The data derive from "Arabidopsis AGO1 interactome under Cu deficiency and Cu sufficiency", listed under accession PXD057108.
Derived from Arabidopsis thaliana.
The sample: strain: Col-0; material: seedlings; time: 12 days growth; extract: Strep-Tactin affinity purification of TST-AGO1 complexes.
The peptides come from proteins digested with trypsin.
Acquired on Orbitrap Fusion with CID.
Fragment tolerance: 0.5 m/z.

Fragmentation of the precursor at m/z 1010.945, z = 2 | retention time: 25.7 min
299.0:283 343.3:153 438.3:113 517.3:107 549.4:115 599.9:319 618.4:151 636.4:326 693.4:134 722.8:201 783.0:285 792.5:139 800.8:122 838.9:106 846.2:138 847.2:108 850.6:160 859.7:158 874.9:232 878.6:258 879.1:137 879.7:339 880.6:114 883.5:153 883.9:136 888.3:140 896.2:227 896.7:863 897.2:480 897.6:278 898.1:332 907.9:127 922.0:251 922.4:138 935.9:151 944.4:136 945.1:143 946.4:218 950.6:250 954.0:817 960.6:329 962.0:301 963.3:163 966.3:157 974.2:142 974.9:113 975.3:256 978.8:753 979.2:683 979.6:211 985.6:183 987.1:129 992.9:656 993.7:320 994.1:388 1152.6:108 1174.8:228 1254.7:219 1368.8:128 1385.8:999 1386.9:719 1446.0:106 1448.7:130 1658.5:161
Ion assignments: b7-H2O = 618.4; b7 = 636.4; y12++ = 693.4; y8 = 883.5; y18++ = 960.6; b10 = 975.3; y10 = 1174.8; y12-NH3 = 1368.8; y12 = 1385.8; y12 isotope = 1386.9
Suggested sequence: TGM(+15.99)GTGDPNQYGNHSDVVR
Confidence in the match: 90%
Modified residues: oxidation on M3
Theoretical neutral mass: 2019.8705 Da
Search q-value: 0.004
Measured neutral mass: 2019.875 Da
Residues the ladder does not order: G2-D7, P8-N9, G12-R19